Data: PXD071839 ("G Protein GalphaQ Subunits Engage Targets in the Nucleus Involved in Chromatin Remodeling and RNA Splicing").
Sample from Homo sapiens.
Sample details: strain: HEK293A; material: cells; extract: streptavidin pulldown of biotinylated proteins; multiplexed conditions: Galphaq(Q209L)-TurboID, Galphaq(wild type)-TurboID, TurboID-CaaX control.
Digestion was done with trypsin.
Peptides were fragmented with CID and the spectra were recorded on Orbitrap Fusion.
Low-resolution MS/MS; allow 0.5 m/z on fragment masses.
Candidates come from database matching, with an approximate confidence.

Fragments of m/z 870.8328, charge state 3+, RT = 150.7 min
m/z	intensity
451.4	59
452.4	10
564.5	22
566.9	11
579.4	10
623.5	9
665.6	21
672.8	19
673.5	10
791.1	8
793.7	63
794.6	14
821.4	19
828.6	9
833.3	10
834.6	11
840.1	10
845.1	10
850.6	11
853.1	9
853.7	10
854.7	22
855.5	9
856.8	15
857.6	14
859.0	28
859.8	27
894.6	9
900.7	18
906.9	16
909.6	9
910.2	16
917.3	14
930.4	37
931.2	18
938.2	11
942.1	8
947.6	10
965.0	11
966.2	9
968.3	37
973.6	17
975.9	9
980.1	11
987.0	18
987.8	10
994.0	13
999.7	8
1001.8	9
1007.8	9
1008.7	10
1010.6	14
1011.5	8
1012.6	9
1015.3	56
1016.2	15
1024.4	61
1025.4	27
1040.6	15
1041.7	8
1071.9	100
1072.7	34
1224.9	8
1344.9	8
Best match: [+304.2071]-GQTNEINALVQLMTQTLK[+304.2071] 99%
PTMs: a TMTpro tag on the N-terminus and a TMTpro tag on K18; Precursor mass error: +2.2 ppm; Organism: Homo sapiens; Observed mass: 2609.477 Da
Labelled peaks:
1071.9: b17-H2O++
793.7: b12++ or y4+
1024.4: b16++
451.4: y1+
1015.3: b16-H2O++
859.0: b13++
564.5: y2+
665.6: y3+
672.8: b10++
900.7: b14-H2O++
973.6: b15++
1010.6: y15++
834.6: b5+
452.4: y1+ iso1
947.6: b6+
623.5: b9++
894.6: y5+
909.6: b14++
1344.9: b10+